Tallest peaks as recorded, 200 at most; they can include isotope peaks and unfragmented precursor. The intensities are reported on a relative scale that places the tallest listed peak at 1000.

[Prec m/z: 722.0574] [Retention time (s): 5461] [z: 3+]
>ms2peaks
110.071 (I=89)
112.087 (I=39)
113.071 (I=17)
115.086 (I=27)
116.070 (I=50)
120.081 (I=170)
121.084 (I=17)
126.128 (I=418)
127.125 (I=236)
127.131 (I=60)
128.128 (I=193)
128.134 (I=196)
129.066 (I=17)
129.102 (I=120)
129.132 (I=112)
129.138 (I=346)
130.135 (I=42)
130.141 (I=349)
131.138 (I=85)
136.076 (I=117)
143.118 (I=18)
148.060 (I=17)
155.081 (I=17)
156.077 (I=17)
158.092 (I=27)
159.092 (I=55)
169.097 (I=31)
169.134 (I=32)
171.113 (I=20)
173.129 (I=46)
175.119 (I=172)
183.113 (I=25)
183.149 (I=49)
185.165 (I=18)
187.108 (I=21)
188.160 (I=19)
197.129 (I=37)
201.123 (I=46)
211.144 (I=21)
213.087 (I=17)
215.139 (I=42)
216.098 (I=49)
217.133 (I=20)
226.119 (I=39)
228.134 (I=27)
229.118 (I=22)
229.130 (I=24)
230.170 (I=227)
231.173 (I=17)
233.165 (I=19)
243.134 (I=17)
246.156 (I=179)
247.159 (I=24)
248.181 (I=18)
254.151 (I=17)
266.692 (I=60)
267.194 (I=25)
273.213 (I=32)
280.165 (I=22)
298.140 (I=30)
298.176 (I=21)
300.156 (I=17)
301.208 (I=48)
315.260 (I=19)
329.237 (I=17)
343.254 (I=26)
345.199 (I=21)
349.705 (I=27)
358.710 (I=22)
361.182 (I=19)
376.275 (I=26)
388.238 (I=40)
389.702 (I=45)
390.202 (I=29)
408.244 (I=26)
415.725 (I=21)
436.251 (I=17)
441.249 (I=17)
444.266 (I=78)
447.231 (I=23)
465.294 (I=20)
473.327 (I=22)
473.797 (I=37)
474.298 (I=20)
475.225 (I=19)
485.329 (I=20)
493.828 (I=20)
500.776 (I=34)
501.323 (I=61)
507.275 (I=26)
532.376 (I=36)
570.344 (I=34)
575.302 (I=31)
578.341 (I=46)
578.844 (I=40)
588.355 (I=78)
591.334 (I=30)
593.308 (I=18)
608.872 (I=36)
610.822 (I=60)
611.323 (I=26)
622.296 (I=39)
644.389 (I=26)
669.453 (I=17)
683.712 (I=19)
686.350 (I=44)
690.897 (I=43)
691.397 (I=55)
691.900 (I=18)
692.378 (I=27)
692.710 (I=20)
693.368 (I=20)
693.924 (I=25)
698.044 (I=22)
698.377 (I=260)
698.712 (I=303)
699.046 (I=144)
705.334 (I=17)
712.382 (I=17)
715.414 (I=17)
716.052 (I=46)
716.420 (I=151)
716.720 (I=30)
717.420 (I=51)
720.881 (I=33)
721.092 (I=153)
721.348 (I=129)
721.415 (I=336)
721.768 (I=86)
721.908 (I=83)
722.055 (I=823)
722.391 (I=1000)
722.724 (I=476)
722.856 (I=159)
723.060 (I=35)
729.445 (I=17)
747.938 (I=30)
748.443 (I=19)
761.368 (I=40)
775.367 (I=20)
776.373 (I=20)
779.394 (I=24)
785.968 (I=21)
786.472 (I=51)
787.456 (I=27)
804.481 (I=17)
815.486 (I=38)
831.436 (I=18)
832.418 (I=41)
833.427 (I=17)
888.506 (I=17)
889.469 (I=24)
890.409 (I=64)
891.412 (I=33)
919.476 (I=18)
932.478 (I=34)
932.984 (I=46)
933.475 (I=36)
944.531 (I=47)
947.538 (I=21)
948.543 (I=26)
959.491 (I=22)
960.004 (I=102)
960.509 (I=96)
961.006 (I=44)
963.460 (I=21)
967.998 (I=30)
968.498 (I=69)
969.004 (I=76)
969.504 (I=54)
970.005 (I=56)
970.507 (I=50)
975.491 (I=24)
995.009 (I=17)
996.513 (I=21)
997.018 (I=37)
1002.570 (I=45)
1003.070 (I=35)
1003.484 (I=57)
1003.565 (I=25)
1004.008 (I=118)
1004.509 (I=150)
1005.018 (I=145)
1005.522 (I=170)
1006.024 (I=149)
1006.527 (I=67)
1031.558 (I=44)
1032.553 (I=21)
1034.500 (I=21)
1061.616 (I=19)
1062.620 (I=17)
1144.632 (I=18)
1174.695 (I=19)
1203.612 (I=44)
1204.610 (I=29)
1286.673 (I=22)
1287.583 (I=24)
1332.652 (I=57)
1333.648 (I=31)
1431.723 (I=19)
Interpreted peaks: 246.16 y2, 361.18 y3, 475.23 y4, 622.30 y5, 389.70 y6 2+, 610.82 y10 2+, 832.42 y14 2+, 932.48 y16 2+, 301.21 b1, 388.24 b2, 501.32 b3, 588.36 b4, 716.42 b5, 815.49 b6, 944.53 b7, 1031.56 b8, 1144.63 b9, 960.00 b15 2+, 229.13 y2-NH3, 761.37 y6-NH3, 890.41 y7-NH3, 1003.48 y8-NH3, 1203.61 y10-NH3, 1332.65 y11-NH3, 1431.72 y12-NH3, 570.34 b4-H2O, 273.21 a1, 473.33 a3, 1003.57 a8, 716.05 prec-H2O 3+, 722.06 prec 3+, 112.09 immonium R-NH3, 120.08 immonium F, 230.17 cleaved tag, 126.13 reporter ion, 127.13 reporter ion, 127.13 reporter ion, 128.13 reporter ion, 128.13 reporter ion, 129.13 reporter ion, 129.14 reporter ion, 130.14 reporter ion, 130.14 reporter ion, 131.14 reporter ion, 121.08 immonium F M+1, 231.17 cleaved tag M+1, 247.16 y2 M+1, 390.20 y6 2+ M+1, 611.32 y10 2+ M+1, 717.42 b5 M+1, 722.39 prec 3+ M+1, 722.72 prec 3+ M+2, 723.06 prec 3+ M+3, 891.41 y7-NH3 M+1, 932.98 y16 2+ M+1, 933.48 y16 2+ M+2, 960.51 b15 2+ M+1, 961.01 b15 2+ M+2, 1032.55 b8 M+1, 1204.61 y10-NH3 M+1, 1333.65 y11-NH3 M+1
Suggested sequence: [TMT6plex]-ASLSQVESLLERFNDRA
Confidence: confident, 99%
PTMs: a TMT 6/10/11-plex tag on the N-terminus
Molecular formula: C90[13C]4H155N26[15N]O31
Observed mass: 2163.150 Da
Residues the ladder does not order: L10-E11, R16-A17

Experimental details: Sample organism: Synechococcus elongatus PCC 7942 = FACHB-805. The study asks how the circadian clock controls glycogen metabolism in the cyanobacterium Synechococcus elongatus PCC 7942, focusing on rhythmic condensation of glycogen synthase GlgA. Cells collected at dawn and dusk were separated into insoluble pellet and soluble supernatant fractions, and their proteomes were compared by TMT-labelled quantitative proteomics. Sample details: strain: PCC 7942; time: dawn; extract: soluble supernatant fraction. The digesting enzyme was trypsin. Note that the data were acquired on Orbitrap Fusion Lumos with HCD fragmentation.